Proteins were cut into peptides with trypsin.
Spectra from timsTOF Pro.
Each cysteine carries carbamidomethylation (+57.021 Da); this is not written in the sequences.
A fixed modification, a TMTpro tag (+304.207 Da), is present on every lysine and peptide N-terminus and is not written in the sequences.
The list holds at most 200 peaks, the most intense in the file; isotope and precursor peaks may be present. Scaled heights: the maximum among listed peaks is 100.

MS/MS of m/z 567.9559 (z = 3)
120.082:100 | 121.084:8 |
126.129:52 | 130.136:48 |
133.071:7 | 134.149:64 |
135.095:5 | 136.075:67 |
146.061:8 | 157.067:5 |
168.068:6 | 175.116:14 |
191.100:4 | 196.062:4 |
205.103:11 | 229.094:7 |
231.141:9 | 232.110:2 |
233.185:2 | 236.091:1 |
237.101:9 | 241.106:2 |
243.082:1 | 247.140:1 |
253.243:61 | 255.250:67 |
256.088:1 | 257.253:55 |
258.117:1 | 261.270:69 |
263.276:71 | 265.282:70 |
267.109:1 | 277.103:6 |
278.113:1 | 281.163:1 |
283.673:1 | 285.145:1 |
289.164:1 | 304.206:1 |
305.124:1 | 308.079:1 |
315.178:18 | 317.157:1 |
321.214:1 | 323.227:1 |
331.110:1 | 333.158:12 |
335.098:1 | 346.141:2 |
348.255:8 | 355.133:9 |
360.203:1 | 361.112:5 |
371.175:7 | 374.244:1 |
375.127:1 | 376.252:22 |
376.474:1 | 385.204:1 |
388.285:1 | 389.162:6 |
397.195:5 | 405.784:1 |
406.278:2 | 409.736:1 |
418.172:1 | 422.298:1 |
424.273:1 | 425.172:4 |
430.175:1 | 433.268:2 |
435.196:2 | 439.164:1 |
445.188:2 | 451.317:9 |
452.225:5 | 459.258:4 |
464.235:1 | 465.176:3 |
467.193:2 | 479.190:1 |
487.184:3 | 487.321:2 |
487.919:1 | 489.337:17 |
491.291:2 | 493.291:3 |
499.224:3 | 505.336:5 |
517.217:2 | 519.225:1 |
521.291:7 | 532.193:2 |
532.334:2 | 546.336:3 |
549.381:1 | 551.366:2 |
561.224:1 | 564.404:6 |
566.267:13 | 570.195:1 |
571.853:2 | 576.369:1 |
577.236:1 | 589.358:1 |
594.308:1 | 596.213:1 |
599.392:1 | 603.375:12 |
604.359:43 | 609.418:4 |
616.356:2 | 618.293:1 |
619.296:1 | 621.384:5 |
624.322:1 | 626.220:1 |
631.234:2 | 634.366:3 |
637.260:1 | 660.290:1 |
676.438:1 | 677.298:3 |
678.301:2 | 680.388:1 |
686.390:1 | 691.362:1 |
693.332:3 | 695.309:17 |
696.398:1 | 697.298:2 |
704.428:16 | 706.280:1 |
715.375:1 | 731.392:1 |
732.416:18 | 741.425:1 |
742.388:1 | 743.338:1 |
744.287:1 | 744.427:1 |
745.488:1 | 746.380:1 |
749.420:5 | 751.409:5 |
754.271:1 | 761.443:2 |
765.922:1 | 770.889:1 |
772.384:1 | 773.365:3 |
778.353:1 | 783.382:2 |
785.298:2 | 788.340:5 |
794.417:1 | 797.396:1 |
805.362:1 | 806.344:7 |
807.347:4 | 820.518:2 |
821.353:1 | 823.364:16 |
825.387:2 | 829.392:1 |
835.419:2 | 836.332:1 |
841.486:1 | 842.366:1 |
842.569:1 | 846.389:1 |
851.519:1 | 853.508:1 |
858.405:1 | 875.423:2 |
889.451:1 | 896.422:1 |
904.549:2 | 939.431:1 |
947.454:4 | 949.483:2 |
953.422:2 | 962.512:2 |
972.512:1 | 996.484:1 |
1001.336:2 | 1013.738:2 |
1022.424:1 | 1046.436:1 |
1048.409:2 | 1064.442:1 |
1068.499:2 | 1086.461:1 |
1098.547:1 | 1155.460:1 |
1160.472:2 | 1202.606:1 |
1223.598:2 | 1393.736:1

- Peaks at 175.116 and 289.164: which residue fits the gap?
  That is a gap of 114.048, so it matches asparagine (N) (residue mass 114.043).

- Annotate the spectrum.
  y1 +R	175.116
y2 +N	289.164
y3 +Y	452.225
y4 +N	566.267
y5 +E	695.309
y6 +Q	823.364
b1 +A	376.252
b2 +L	489.337
b3 +D	604.359
b4 +Q	732.416
y3-17	435.196
y5-18	677.298
y6-18	805.362
y6-17	806.344
y7-17	953.422
a1	348.255
a3	576.369
a4	704.428
Imm-F	120.082
Imm-Y	136.075
reporter ion	126.129
reporter ion	130.136
reporter ion	134.149
Imm-F isotope	121.084
y5-18 isotope	678.301
y6-17 isotope	807.347

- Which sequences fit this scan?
  ALDQFQENYNR
Match confidence: 99%

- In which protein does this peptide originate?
  Ubiquitin-like modifier-activating enzyme 6 (Uba6, A0A8C2LMY7), residues 331 to 341; the same sequence is also encoded elsewhere (other genes: 2).

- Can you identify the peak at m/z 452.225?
  The peak at m/z 452.225 is assigned to y3, which represents the last 3 residues (YNR), charge 1+.

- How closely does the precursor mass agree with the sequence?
  The calculated m/z is 567.9554, so the error is +0.9 ppm.

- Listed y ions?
  y1, y2, y3, y4, y5 and y6.